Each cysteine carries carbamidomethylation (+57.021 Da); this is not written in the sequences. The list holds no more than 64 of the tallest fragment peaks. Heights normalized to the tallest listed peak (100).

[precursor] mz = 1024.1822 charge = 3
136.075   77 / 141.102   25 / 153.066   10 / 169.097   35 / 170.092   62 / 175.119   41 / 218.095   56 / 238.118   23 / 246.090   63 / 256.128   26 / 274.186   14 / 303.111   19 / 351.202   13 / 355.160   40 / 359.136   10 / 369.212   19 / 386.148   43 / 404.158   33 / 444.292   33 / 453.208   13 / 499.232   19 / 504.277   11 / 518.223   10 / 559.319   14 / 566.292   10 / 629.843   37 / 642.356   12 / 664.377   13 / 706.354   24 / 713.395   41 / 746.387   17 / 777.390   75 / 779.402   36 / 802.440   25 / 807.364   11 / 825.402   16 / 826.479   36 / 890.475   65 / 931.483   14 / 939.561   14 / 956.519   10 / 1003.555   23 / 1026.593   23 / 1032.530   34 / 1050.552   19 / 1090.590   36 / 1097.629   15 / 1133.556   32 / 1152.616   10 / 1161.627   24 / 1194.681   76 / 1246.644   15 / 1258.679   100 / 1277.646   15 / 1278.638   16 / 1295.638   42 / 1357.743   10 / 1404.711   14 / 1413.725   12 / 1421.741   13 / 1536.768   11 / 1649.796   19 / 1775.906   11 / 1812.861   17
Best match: NMGTIGGVISHLDPAADYPASLIAM(+15.99)DAVVR
Probability: 0.99
Modified residues: oxidation on M25 | Monoisotopic mass: 3069.5263 Da | Matched intensity: 78% | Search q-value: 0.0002
Labelled peaks:
136.075: immonium Y
141.102: internal PA-CO
169.097: internal PA
175.119: y(1)
218.095: a(2)
238.118: internal PAS-H2O
246.090: b(2)
256.128: internal PAS
274.186: y(2)
303.111: b(3)
355.160: internal DPAA
369.212: internal PASL
386.148: b(4)-H2O
404.158: b(4)
444.292: y(4)
453.208: internal SHLD
499.232: b(5)-H2O
518.223: internal PAADY
559.319: y(5)
629.843: y(12)(2+)
642.356: y(6)-CH4SO
706.354: y(6)
713.395: y(7)-CH4SO
777.390: y(7)
825.402: b(17)(2+)
826.479: y(8)-CH4SO
890.475: y(8)
939.561: y(9)-CH4SO
1003.555: y(9)
1026.593: y(10)-CH4SO
1090.590: y(10)
1097.629: y(11)-CH4SO
1161.627: y(11)
1194.681: y(12)-CH4SO
1258.679: y(12)
1277.646: y(25)(2+)
1295.638: b(13)
1357.743: y(13)-CH4SO
1404.711: y(13)-NH3
1421.741: y(13)
1536.768: y(14)
1649.796: b(17)
1775.906: y(17)
1812.861: b(18)

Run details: Conditions of this sample: organism: Metallosphaera javensis and Candidatus Micrarchaeota ARM-1; material: whole cells; treatment: co-culture with symbiont ARM-1. Proteins were proteolysed with trypsin. Fragmentation by HCD; spectra measured on Orbitrap Exploris 480.